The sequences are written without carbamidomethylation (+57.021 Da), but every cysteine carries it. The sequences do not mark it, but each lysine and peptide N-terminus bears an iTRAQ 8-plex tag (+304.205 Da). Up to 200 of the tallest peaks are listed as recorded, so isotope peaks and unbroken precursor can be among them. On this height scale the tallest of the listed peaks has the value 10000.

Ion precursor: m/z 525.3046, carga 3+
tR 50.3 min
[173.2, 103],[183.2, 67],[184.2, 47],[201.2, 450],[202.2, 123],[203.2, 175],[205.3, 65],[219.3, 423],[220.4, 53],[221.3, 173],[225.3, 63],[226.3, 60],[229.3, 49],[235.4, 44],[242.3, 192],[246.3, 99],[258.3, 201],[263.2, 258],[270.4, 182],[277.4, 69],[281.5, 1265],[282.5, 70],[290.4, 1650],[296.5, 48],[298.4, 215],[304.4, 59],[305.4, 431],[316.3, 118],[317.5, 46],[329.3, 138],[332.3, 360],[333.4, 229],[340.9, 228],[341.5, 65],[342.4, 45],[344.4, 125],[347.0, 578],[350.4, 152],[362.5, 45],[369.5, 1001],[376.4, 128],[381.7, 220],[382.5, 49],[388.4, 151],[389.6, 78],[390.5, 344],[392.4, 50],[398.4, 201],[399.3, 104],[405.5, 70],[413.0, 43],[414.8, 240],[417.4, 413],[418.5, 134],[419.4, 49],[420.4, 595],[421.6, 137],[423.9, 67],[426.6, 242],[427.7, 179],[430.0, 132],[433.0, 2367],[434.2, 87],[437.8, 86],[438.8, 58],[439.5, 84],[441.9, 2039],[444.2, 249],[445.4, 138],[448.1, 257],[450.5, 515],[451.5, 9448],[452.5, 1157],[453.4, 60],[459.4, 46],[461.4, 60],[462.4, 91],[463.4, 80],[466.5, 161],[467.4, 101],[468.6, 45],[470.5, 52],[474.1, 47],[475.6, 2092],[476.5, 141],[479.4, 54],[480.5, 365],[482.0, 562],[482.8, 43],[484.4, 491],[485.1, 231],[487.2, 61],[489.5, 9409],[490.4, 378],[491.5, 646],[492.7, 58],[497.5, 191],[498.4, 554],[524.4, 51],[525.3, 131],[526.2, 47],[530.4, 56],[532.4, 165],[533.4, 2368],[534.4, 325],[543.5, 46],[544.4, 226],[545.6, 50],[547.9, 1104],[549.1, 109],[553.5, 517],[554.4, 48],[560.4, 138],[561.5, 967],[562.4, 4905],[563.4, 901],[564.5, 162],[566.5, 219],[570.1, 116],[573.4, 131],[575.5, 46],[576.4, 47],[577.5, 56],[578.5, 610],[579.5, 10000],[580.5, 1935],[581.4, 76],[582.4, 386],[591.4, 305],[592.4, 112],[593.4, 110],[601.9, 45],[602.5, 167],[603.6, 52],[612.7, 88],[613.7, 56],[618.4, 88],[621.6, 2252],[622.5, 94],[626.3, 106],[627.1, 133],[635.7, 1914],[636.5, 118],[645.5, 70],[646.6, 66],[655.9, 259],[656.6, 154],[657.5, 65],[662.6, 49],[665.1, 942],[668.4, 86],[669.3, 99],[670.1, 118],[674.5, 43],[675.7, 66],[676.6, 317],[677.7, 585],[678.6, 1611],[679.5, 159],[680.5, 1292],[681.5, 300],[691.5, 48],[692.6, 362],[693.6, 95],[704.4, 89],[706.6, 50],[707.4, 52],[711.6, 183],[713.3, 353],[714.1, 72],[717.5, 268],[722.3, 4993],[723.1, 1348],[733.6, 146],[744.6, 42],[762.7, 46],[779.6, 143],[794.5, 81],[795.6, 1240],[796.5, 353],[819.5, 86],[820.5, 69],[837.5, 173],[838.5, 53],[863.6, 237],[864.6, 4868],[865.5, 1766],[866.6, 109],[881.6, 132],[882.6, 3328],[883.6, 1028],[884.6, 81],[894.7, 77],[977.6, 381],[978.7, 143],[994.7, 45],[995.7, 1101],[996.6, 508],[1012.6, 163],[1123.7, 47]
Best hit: DIFDSLQK - firm, 99%
Mods: only the fixed ones; Calculated mass: 1572.8973 Da; Mass error: -3.4 ppm; Explained intensity: 61%; Precursor neutral mass: 1572.892 Da; Order taken from the database: none
Identified fragments:
579.5,y2
451.5,y1
489.5,b6-H2O 2+
562.4,b7 2+
864.6,b5-H2O
882.6,b5
533.4,b2
433.0,b5-H2O 2+
441.9,b5 2+
580.5,y2 13C
865.5,b5-H2O 13C
290.4,y2 2+
680.5,b3
795.6,b4
452.5,y1 13C
995.7,b6
883.6,b5 13C
561.5,y2-H2O
420.4,b1
498.4,b6 2+
996.6,b6 13C
977.6,b6-H2O
692.6,y3
796.5,b4 13C
390.5,y4 2+
534.4,b2 13C
681.5,b3 13C
448.1,y5 2+
398.4,b4 2+
978.7,b6-H2O 13C
421.6,b1 13C
693.6,y3 13C

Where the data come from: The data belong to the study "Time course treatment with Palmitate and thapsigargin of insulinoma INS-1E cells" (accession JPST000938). In terms of species, the sample is from Rattus rattus. Proteins were cut into peptides with trypsin. Instrument: LTQ Orbitrap Velos, CID. Fragment masses are of low resolution, good to about 0.5 m/z.